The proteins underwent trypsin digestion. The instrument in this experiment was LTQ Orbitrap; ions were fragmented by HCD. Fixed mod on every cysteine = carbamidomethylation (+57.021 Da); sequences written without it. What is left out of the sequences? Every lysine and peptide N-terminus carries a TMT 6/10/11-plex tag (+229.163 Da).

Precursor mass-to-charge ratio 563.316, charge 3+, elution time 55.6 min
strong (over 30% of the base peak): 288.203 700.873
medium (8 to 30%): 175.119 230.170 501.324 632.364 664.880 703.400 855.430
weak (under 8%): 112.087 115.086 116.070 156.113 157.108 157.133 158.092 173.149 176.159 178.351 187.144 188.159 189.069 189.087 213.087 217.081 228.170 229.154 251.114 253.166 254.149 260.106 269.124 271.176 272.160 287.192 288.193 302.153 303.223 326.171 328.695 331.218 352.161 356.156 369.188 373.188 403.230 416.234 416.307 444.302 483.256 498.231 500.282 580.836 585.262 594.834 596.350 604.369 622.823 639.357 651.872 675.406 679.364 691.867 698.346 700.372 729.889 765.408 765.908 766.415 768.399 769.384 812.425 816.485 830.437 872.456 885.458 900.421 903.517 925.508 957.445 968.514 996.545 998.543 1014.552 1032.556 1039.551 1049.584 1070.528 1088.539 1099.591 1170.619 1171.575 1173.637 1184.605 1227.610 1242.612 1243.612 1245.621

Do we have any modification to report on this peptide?
Nope.

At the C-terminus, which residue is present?
R (arginine).

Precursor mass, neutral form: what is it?
Take the m/z, subtract 1.00728, multiply what remains by 3, and you get 1686.926 Da.

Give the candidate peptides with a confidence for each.
1. TLGMAISERPDLR | 99%

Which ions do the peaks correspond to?
112.087 immonium R-17 | 157.108 y1-18 | 158.092 y1-17 | 175.119 y1 | 189.069 internal GM | 189.087 internal SE-28 | 213.087 internal PD | 217.081 internal SE | 230.170 intact tag | 254.149 internal AIS-18 | 260.106 internal GMA | 271.176 y2-17 | 272.160 internal AIS | 288.203 y2 | 302.153 internal LGM | 303.223 a1 | 326.171 internal PDL | 328.695 y5^2 | 331.218 b1 | 369.188 internal RPD | 373.188 internal LGMA | 403.230 y3 | 416.307 a2 | 444.302 b2 | 483.256 y4-17 | 498.231 internal ERPD | 500.282 y4 | 501.324 b3 | 594.834 b9^2 | 604.369 a4 | 622.823 y11^2 | 632.364 b4 | 639.357 y5-17 | 675.406 a5 | 679.364 y12^2 | 691.867 b11-18^2 | 700.873 b11^2 | 703.400 b5 | 768.399 y6-17 | 816.485 b6 | 855.430 y7-17 | 872.456 y7 | 903.517 b7 | 968.514 y8-17 | 1014.552 b8-18 | 1032.556 b8 | 1039.551 y9-17 | 1227.610 y11-17

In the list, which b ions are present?
b1, b2, b3, b4, b5, b6, b7, b8, b9 and b11.